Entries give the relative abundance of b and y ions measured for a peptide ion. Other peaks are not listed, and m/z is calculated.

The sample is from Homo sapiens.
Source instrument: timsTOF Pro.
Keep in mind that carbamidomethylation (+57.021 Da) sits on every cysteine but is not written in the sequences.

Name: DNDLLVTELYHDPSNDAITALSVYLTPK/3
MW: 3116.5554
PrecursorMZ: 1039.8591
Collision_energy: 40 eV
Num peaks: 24
345.104 54 b3
458.188 27 b4
546.819 100 y10++
571.272 63 b5
603.361 70 y11++
621.361 65 y5
670.341 60 b6
720.429 56 y6
771.388 28 b7
807.461 48 y7
900.431 43 b8
920.545 41 y8
956.932 46 b17++
991.582 65 y9
1013.474 19 b18++
1013.515 62 b9
1063.997 15 b19++
1092.630 28 y10
1099.516 54 b20++
1109.573 63 y20++
1174.094 74 y21++
1205.714 24 y11
1224.618 54 y22++
1330.695 47 y24++

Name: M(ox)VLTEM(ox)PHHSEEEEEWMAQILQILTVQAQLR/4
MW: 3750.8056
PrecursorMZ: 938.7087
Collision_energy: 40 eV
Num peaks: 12
416.262 92 y3
585.354 10 y10++
615.357 64 y5
714.426 63 y6
737.321 88 b6
815.473 31 y7
928.557 53 y8
1013.911 53 b16++
1041.641 100 y9
1178.980 84 b19++
1235.522 91 b20++
1282.784 53 y11

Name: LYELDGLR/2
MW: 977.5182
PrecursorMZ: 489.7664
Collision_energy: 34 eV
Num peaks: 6
277.155 90 b2
345.224 82 y3
460.251 100 y4
573.336 98 y5
702.378 96 y6
865.441 52 y7

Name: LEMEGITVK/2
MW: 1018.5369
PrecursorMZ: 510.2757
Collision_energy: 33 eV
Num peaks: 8
246.181 90 y2
347.229 86 y3
460.313 81 y4
517.334 68 y5
646.377 75 y6
673.323 55 b6
777.417 100 y7
906.460 69 y8

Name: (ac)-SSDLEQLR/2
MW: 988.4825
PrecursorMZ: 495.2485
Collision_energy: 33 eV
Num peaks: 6
416.262 45 y3
545.304 100 y4
658.388 66 y5
702.294 22 b6
773.415 38 y6
860.447 56 y7

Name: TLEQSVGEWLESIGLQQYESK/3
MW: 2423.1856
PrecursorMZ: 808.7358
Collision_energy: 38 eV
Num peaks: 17
344.182 79 b3
472.240 37 b4
526.251 51 y4
559.272 39 b5
576.798 100 y10++
641.320 41 y11++
654.309 30 y5
658.341 73 b6
782.368 38 y6
790.901 63 y13++
844.405 41 b8
895.452 35 y7
952.473 65 y8
1030.484 42 b9
1143.568 13 b10
1152.589 63 y10
1281.632 29 y11

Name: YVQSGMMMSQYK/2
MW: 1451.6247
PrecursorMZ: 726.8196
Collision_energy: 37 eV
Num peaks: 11
263.139 95 b2
310.176 100 y2
391.198 68 b3
525.267 59 y4
535.251 35 b5
656.307 48 y5
787.348 58 y6
918.388 68 y7
975.410 43 y8
1062.442 56 y9
1190.500 54 y10

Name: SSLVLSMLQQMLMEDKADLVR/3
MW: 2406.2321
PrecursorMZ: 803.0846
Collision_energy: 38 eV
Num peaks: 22
288.155 75 b3
351.219 52 y6++
387.224 93 b4
387.271 53 y3
408.732 80 y7++
500.308 69 b5
502.298 54 y4
538.774 98 y9++
573.336 59 y5
595.316 69 y10++
701.430 33 y6
788.895 72 y13++
910.957 74 y15++
945.500 53 y8
954.473 94 y16++
1010.991 100 b18++
1011.015 42 y17++
1060.549 86 y18++
1076.541 39 y9
1320.665 41 y11
1448.724 44 y12
1576.782 54 y13

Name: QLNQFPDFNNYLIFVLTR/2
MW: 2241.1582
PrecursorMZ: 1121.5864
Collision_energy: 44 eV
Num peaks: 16
276.167 84 y2
356.193 98 b3
389.251 100 y3
484.251 64 b4
488.319 36 y4
631.320 83 b5
635.388 100 y5
728.373 66 b6
748.472 39 y6
843.400 70 b7
861.556 66 y7
990.468 25 b8
1024.619 52 y8
1138.662 9 y9
1252.705 71 y10
1611.853 54 y13

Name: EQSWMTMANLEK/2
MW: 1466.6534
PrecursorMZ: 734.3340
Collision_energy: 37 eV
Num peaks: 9
345.140 68 b3
503.282 100 y4
531.220 42 b4
574.320 85 y5
705.360 54 y6
806.408 52 y7
937.448 85 y8
1123.527 18 y9
1210.559 44 y10

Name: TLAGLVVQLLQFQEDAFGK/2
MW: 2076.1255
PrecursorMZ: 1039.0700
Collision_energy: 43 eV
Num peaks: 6
351.203 90 y3
537.267 49 y5
555.350 48 b6
794.368 100 y7
1069.495 44 y9
1136.704 81 b11

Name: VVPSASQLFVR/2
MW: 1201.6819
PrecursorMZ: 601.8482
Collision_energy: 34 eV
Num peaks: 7
421.256 82 y3
534.340 58 y4
662.398 73 y5
749.430 87 y6
820.468 59 y7
907.500 100 y8
1004.552 57 y9

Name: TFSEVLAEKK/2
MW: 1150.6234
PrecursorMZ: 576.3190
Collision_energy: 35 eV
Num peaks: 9
249.123 43 b2
336.155 47 b3
404.250 36 y3
465.198 49 b4
475.287 100 y4
588.372 75 y5
687.440 42 y6
816.483 93 y7
903.515 52 y8